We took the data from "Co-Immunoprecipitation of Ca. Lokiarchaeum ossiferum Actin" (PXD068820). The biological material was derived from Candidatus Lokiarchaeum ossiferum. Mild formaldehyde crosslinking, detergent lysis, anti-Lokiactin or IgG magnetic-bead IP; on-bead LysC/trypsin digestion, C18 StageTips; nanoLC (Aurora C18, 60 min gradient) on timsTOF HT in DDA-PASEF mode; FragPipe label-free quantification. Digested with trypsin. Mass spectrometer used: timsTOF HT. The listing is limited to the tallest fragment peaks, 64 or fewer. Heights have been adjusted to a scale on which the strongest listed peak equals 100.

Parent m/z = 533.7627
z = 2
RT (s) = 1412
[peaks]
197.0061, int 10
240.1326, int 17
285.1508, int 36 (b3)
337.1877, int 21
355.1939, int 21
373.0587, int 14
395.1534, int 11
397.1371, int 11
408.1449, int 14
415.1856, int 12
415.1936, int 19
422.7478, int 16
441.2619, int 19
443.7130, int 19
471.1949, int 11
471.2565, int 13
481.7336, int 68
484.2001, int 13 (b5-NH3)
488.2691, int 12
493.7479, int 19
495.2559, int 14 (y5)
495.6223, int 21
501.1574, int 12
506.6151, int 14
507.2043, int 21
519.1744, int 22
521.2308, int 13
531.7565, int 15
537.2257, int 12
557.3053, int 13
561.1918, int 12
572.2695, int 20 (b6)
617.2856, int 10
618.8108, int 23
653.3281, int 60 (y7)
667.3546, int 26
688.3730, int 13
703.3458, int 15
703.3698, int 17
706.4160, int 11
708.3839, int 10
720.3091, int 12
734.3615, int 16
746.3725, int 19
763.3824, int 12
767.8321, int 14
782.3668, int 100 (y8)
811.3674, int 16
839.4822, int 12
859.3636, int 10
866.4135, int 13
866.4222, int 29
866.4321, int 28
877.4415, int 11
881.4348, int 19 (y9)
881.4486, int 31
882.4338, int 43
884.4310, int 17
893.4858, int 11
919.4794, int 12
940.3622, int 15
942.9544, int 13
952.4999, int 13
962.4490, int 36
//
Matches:
  NAVESAGFGSK	highly likely
Formula: C45H71N13O17
Monoisotopic mass: 1065.5091 Da
Cleavages seen: 4 of 10
Protein match: Uncharacterized protein (NEF87_001858, A0ABY6HQF5)
Protein positions: 150-160
Species: Candidatus Lokiarchaeum